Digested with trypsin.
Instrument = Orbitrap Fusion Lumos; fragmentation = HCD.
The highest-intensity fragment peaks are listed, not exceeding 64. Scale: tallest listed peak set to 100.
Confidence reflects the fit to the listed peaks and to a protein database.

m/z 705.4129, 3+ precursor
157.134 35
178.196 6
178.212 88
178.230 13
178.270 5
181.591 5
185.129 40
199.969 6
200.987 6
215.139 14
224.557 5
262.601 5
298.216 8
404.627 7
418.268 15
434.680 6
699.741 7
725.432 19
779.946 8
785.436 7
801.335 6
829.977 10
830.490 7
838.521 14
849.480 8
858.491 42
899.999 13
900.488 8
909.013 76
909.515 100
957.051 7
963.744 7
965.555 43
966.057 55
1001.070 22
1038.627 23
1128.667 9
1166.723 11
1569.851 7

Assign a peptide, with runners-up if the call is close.
LAITGTYDLKTVLGHLGITK
Assignment confidence: 0.99

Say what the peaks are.
157.134 (a2) | 185.129 (b2) | 215.139 (internal IT) | 298.216 (b3) | 418.268 (y4) | 699.741 (prec-NH3^3+) | 725.432 (y7) | 829.977 (y15^2+) | 838.521 (y8) | 849.480 (y16-H2O^2+) | 858.491 (y16^2+) | 899.999 (y17-H2O^2+) | 900.488 (y17-NH3^2+) | 909.013 (y17^2+) | 909.515 (y17^2+ M+1) | 957.051 (y18-NH3^2+) | 965.555 (y18^2+) | 966.057 (y18^2+ M+1) | 1001.070 (y19^2+) | 1038.627 (y10) | 1166.723 (y11)

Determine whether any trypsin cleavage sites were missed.
After K10; 1 in total.

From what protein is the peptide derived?
Alpha-1-antitrypsin (SERPINA1, F6U0C8), residues 355 to 374; number of other genes with the same peptide: 1.

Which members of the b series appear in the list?
b2 and b3.